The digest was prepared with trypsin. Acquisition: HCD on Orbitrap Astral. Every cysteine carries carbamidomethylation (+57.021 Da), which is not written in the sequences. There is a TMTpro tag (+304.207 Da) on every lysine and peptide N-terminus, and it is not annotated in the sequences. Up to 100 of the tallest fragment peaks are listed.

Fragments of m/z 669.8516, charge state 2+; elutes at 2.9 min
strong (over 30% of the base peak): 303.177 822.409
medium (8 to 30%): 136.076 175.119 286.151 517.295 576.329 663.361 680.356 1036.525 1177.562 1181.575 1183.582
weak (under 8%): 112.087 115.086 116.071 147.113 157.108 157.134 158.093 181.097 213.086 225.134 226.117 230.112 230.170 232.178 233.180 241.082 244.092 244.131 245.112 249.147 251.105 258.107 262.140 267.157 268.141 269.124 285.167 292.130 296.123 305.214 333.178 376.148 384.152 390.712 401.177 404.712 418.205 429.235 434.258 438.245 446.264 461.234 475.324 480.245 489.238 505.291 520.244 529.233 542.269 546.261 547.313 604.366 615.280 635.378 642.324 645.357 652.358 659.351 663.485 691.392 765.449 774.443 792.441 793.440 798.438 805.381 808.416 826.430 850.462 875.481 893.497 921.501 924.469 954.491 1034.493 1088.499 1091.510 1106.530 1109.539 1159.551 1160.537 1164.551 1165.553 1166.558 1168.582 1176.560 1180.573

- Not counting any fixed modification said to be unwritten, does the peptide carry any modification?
  No, nothing to report.

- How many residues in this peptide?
  9 residues in total.

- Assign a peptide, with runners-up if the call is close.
  PDYLGADQR - high

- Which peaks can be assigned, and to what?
  112.087: imm(R-NH3); 136.076: imm(Y); 157.108: y(1)-H2O; 158.093: y(1)-NH3; 175.119: y(1); 244.092: int DQ; 285.167: y(2)-H2O; 286.151: y(2)-NH3; 303.177: y(2); 305.214: whole tag; 401.177: y(3)-NH3; 418.205: y(3); 489.238: y(4); 517.295: b(2); 529.233: y(5)-NH3; 546.261: y(5); 642.324: y(6)-NH3; 652.358: a(3); 659.351: y(6); 680.356: b(3); 765.449: a(4); 793.440: b(4); 805.381: y(7)-NH3; 822.409: y(7); 850.462: b(5); 921.501: b(6); 1036.525: b(7)

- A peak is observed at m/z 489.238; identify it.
  The m/z 489.238 peak is y(4), meaning the last 4 residues (ADQR), charge 1+.

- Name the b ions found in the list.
  b2, b3, b4, b5, b6 and b7.